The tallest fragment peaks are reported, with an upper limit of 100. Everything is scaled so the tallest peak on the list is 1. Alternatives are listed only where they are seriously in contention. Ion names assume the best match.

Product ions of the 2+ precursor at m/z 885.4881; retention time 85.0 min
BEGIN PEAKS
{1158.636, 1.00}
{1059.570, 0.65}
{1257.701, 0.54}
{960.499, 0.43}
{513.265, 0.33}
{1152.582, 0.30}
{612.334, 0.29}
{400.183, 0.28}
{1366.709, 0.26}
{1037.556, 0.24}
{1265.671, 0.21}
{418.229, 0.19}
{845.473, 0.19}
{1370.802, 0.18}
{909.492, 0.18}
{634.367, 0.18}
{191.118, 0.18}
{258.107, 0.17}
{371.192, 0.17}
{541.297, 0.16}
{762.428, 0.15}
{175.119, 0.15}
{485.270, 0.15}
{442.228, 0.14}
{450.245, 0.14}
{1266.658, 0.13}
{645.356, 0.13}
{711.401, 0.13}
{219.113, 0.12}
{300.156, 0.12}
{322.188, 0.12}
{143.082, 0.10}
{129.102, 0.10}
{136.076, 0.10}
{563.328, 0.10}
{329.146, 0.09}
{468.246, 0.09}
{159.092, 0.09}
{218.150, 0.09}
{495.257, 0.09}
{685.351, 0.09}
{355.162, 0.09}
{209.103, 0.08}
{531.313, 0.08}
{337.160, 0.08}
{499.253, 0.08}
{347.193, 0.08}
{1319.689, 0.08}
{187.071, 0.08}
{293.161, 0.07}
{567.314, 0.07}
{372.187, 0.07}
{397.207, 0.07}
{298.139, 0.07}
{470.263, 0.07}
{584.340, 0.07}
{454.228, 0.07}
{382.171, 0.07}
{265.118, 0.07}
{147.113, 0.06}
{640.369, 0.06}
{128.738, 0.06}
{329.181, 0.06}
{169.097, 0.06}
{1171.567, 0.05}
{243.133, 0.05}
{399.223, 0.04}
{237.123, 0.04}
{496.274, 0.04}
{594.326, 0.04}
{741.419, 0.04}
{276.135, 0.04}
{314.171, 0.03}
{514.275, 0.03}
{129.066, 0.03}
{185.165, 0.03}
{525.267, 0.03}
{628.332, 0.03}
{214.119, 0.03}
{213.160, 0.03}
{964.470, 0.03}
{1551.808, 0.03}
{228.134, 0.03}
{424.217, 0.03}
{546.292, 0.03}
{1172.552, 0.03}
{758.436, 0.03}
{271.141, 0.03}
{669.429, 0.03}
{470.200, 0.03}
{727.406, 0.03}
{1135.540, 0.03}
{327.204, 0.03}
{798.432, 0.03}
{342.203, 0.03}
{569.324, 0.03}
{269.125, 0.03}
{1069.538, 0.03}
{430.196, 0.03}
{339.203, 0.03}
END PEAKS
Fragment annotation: 147.113: y1, 218.150: y2, 347.193: y3, 418.229: y4, 531.313: y5, 645.356: y6, 758.436: y7, 845.473: y8, 960.499: y9, 1059.570: y10, 1158.636: y11, 1257.701: y12, 1370.802: y13, 143.082: b2, 214.119: b3, 271.141: b4, 400.183: b5, 513.265: b6, 612.334: b7, 711.401: b8, 129.102: y1-H2O, 329.181: y3-H2O, 628.332: y6-NH3, 741.419: y7-NH3, 382.171: b5-H2O, 495.257: b6-H2O, 594.326: b7-H2O, 372.187: a5, 485.270: a6, 584.340: a7, 129.066: internal-AG, 185.165: internal-LV-CO, 187.071: internal-GE, 213.160: internal-LV, 228.134: internal-LN, 243.133: internal-EL, 258.107: internal-AGE, 300.156: internal-GEL, 314.171: internal-VVD, 329.146: internal-AAGE, 342.203: internal-ELV, 371.192: internal-AGEL, 399.223: internal-GELV, 430.196: internal-DSLN
Proposed peptide: AAAGELVVVDSLNIAEAK (prob. 99%)
Mods: none | Chemical formula: C77H132N20O27 | Theoretical neutral mass: 1768.9571 Da | Bonds covered: 16 of 17 | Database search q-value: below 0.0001 | Source protein: Large ribosomal subunit protein uL4 (rplD, A1B028) | Position in protein: 117-134 | Neutral mass: 1768.962 Da | Order taken from the database: none
Probable second peptide in the scan: AFGQTLDQFQALQFR (2+), giving 175.119: y1, 219.113: b2, 276.135: b3, 322.188: y2, 450.245: y3, 563.328: y4, 634.367: y5, 762.428: y6, 909.492: y7, 1037.556: y8, 1152.582: y9, 1265.671: y10, 1366.709: y11

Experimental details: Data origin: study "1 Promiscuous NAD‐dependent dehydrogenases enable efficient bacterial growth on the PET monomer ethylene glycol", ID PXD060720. Species sampled: Paracoccus denitrificans SD1. Recorded for this sample: material: cells. Digestion was done with trypsin. The peptide ions were fragmented by HCD; the mass spectrometer was Orbitrap Exploris 480.